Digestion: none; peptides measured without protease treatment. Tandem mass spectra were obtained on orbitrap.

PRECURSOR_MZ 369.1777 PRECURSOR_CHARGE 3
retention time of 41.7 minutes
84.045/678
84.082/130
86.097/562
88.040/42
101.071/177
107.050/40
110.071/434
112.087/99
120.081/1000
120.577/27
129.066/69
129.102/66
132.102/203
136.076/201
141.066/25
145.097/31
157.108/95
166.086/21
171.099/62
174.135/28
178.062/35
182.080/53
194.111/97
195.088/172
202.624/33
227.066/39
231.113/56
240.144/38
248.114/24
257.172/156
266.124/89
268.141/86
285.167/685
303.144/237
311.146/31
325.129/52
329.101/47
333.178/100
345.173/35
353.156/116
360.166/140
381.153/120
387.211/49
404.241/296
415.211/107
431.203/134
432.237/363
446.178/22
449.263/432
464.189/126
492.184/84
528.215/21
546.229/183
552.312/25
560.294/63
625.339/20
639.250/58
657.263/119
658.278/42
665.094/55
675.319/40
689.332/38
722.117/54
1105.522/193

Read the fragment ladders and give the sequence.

The uncharged mass of the precursor at m/z 369.1777 (3+) is 1104.511 Da.

With water plus a proton (19.018) as the starting point, the y ladder from the C-terminus reads:
y1 166.086: +147.068 = F
y2 303.144: +137.058 = H
y3 360.166: +57.022 = G
y4 431.203: +71.037 = A
y5 546.229: +115.026 = D
How far from the last y ion to MH+? 559.29 = a stretch of undetermined residues

b series, read from the N-terminus, beginning at a proton (1.007):
b2 285.167: +284.160 = a gap that fits Q + R (order open)
b3 432.237: +147.070 = F
b4 560.294: +128.057 = Q
b5 675.319: +115.025 = D

These singly charged ions give only part of the sequence: (284.160 Da)FQDAGHF.

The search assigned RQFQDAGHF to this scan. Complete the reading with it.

RQ accounts for the 284.160 gap (calc. 284.160).
Calculated mass 1104.510 Da; observed 1104.511 Da.

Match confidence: confident
Ion assignments:
166.086	y1
303.144	y2
360.166	y3
431.203	y4
546.229	y5
285.167	b2
432.237	b3
560.294	b4
675.319	b5
528.215	y5-H2O
657.263	y6-NH3
268.141	b2-NH3
415.211	b3-NH3
257.172	a2
404.241	a3
1105.522	parent
129.066	internal-AG
195.088	internal-GH
266.124	internal-AGH
381.153	internal-DAGH
84.045	imm(Q-NH3)
88.040	imm(D)
101.071	imm(Q)
110.071	imm(H)
112.087	imm(R-NH3)
120.081	imm(F)